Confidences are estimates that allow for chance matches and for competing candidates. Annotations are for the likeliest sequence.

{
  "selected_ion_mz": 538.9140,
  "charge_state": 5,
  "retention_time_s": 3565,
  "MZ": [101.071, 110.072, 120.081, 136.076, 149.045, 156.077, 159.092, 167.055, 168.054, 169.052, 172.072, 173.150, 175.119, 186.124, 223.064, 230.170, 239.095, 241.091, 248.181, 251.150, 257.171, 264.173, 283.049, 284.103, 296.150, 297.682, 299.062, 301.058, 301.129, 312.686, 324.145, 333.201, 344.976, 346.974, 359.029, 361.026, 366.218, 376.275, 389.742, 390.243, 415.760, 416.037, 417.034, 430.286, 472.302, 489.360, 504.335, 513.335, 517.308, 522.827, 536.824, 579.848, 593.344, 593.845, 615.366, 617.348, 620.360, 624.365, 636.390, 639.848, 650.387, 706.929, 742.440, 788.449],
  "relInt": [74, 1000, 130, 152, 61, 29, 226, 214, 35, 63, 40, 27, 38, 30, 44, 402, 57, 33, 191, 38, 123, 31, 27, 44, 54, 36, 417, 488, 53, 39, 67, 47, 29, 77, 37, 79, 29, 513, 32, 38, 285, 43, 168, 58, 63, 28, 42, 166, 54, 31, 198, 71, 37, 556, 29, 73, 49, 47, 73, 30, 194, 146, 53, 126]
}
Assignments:
376.275: y1 +K[+229.1629]
513.335: y2 +H
257.171: y2++
742.440: y4 +TQ
639.848: y8++
415.760: b3++ +[+229.1629]-K[+229.1629]QD
472.302: b4++ +I
536.824: b5++ +E
593.845: b6++ +N
650.387: b7++ +I
706.929: b8++ +L
517.308: b9+++ +H
617.348: b11+++ +WN
624.365: y3-NH3
312.686: y3-NH3++
251.150: internal-LH
296.150: internal-HW-CO
301.129: internal-WN
324.145: internal-HW
101.071: imm Q
110.072: imm H
159.092: imm W
230.170: whole tag
Assignment: [+229.1629]-K[+229.1629]QDIENILHWNVTQHK[+229.1629] - almost certain
Mods: a TMT 6/10/11-plex tag on the N-terminus, a TMT 6/10/11-plex tag on K1 and a TMT 6/10/11-plex tag on K16
Precursor mass error: +2.4 ppm
Explained intensity: 57%

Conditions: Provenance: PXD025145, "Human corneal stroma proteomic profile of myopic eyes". Source organism: Homo sapiens. Sample conditions: run type: fraction series; material: corneal stroma tissue (surgical lenticule); clinical group: myopia; tmt channels: low myopia (3 pools) and high myopia (3 pools); fraction: fraction 14. Protease for the digest: trypsin. Which instrument and fragmentation? Q Exactive and HCD.